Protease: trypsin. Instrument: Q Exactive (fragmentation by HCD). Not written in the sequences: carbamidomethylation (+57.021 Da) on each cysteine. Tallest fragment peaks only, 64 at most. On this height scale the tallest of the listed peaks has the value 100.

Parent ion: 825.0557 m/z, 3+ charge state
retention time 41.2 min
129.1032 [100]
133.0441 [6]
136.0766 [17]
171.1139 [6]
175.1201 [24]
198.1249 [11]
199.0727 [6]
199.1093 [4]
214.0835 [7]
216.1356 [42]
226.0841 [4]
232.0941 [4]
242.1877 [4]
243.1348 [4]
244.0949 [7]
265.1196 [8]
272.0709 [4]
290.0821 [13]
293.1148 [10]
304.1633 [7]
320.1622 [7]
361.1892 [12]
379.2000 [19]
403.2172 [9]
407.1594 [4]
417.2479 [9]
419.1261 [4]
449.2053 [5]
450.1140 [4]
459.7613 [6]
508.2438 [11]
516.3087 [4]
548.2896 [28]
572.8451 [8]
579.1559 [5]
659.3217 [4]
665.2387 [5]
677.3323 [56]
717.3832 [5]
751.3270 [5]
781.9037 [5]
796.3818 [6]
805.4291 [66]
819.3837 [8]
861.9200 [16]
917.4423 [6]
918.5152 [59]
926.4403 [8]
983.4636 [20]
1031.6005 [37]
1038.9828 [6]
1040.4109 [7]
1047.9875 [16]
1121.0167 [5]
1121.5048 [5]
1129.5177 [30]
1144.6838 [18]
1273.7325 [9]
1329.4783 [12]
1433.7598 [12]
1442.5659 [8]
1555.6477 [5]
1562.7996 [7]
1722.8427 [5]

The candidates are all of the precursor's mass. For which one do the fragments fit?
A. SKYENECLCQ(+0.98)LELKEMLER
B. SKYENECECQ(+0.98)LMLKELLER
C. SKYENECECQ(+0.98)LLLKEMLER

SKYENECECQ(+0.98)LLLKEMLER (C). Ion matches (b and y): 22 for A, 26 for B and 32 for C.

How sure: 99%
Annotation: 133.0441 -> immonium C(cam); 136.0766 -> immonium Y; 175.1201 -> y1; 198.1249 -> b2-H2O; 199.1093 -> b2-NH3; 216.1356 -> b2; 226.0841 -> internal EN-H2O; 242.1877 -> internal LK; 243.1348 -> internal Q(+0.98)L; 244.0949 -> internal EN; 265.1196 -> internal YE-CO; 272.0709 -> internal EC-H2O; 290.0821 -> internal EC; 293.1148 -> internal YE; 304.1633 -> y2; 361.1892 -> b3-H2O; 379.2000 -> b3; 403.2172 -> y6^2; 407.1594 -> internal YEN; 417.2479 -> y3; 419.1261 -> internal ECE; 450.1140 -> internal CEC; 459.7613 -> y7^2; 508.2438 -> b4; 548.2896 -> y4; 572.8451 -> y9^2; 579.1559 -> internal ECEC; 659.3217 -> y5-H2O; 665.2387 -> b10^2; 677.3323 -> y5; 717.3832 -> y11^2; 751.3270 -> b6; 781.9037 -> y12^2; 805.4291 -> y6; 819.3837 -> precursor-NH3^3; 861.9200 -> y13^2; 917.4423 -> y14-H2O^2; 918.5152 -> y7; 926.4403 -> y14^2; 983.4636 -> y15^2; 1031.6005 -> y8; 1038.9828 -> y16-H2O^2; 1040.4109 -> b8; 1047.9875 -> y16^2; 1129.5177 -> y17^2; 1144.6838 -> y9; 1273.7325 -> y10; 1329.4783 -> b10; 1433.7598 -> y11; 1442.5659 -> b11; 1555.6477 -> b12; 1562.7996 -> y12; 1722.8427 -> y13